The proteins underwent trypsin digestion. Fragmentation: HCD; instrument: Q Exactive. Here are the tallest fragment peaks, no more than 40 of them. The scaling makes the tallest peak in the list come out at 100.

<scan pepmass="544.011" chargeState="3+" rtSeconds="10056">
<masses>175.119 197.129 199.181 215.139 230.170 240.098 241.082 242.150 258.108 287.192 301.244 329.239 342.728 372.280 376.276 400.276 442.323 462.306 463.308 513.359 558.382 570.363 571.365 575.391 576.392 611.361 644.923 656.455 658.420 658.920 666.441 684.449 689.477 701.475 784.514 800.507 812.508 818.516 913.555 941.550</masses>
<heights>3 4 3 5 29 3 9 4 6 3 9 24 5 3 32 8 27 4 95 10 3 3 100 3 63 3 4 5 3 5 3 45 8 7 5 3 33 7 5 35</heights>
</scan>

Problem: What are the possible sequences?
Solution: (+229.16)-VIELQEIISK(+229.16), 0.99

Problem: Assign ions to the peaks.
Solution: 571.365: b3, 463.308: y2, 576.392: y3, 684.449: b4, 941.550: b6, 812.508: b5, 376.276: y1, 230.170: whole tag, 442.323: b2, 329.239: b1, 301.244: a1, 689.477: y4, 818.516: y5, 258.108: internal QE, 913.555: a6, 656.455: a4, 784.514: a5, 242.150: internal LQ, 666.441: b4-H2O, 240.098: internal QE-H2O, 800.507: y5-H2O, 558.382: y3-H2O

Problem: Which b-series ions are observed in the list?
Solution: b1, b2, b3, b4, b5 and b6.

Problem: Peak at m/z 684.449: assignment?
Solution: What appears at m/z 684.449 is b4, namely the first 4 residues (VIEL), charge 1+.